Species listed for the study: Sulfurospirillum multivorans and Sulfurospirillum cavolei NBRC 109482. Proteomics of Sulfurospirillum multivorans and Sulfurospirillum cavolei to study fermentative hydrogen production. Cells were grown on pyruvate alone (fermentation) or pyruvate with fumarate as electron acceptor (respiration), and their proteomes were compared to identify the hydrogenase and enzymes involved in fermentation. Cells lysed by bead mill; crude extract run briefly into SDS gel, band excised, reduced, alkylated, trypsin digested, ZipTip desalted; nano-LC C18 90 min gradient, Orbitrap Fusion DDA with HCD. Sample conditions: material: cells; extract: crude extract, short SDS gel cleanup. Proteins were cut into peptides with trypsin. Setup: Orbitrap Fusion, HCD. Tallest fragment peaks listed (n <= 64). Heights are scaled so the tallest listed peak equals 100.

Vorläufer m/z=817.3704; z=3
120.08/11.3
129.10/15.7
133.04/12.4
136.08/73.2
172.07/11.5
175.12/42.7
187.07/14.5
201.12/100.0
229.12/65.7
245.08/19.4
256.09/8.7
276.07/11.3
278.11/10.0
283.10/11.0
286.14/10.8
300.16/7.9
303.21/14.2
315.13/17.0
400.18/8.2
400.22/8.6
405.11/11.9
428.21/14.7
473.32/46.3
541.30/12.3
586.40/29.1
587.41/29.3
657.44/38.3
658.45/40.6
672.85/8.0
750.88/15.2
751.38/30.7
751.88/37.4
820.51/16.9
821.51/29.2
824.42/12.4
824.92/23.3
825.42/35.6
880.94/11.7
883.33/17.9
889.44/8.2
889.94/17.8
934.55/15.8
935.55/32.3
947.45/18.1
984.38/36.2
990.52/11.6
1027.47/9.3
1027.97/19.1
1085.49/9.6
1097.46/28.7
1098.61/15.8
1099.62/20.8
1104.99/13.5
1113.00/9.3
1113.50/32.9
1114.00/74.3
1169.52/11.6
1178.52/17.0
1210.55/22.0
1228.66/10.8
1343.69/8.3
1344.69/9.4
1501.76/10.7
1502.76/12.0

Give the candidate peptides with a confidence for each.
VEGNC[Carbamidomethyl]DEFGTDEYNYALGLKR
P(correct): 99%
Alternative assignments: n/a

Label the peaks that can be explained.
201.12 = a2, 136.08 = imm Y, 229.12 = b2, 473.32 = y4, 175.12 = y1, 657.44 = y6, 586.40 = y5, 820.51 = y7, 934.55 = y8, 303.21 = y2, 133.04 = imm C(cam), 405.11 = C[Carbamidomethyl]DE internal, 120.08 = imm F, 286.14 = b3, 400.18 = b4